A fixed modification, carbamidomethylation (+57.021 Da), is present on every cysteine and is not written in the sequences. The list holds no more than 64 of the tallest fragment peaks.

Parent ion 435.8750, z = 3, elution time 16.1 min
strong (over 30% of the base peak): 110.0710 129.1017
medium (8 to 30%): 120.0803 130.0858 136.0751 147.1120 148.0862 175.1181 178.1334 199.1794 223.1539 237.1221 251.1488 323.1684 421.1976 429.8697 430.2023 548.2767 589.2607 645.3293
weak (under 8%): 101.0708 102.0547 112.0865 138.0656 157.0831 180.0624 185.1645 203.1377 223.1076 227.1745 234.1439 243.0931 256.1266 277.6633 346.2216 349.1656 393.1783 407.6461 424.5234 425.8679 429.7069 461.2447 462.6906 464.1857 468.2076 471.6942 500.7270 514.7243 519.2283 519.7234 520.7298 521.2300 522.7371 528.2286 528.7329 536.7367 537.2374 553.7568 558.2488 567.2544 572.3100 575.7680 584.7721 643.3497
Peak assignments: 147.1120 -> y1, 234.1439 -> y2, 471.6942 -> y9++, 528.2286 -> y10++, 584.7721 -> y11++, 251.1488 -> b2, 536.7367 -> b10++, 129.1017 -> y1-H2O, 130.0858 -> y1-NH3, 462.6906 -> y9-H2O++, 519.2283 -> y10-H2O++, 519.7234 -> y10-NH3++, 575.7680 -> y11-H2O++, 346.2216 -> b3-H2O, 223.1539 -> a2, 429.8697 -> p-H2O+++, 430.2023 -> p-NH3+++, 256.1266 -> internal-PSA, 101.0708 -> Q immonium, 110.0710 -> H immonium, 537.2374 -> b10++ isotope
Best match: HLIPSAQTGESK plus a calcium ion in place of two protons (+37.947 Da), site not determined
P(correct): 0.40
Alternatives: other, probability 0.60
Measured neutral mass: 1304.603 Da

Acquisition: Organism(s): Saccharomycopsis capsularis. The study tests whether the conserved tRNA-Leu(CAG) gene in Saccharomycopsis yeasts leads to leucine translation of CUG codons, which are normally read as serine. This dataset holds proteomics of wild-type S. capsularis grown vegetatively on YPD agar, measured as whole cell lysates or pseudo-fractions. Experimental condition: strain: NRRL Y-17639; genotype: wild type; material: cells; medium: YPD agar; time: vegetative growth, 3 days. Digestion protease: trypsin. Run on Q Exactive, fragmented with HCD.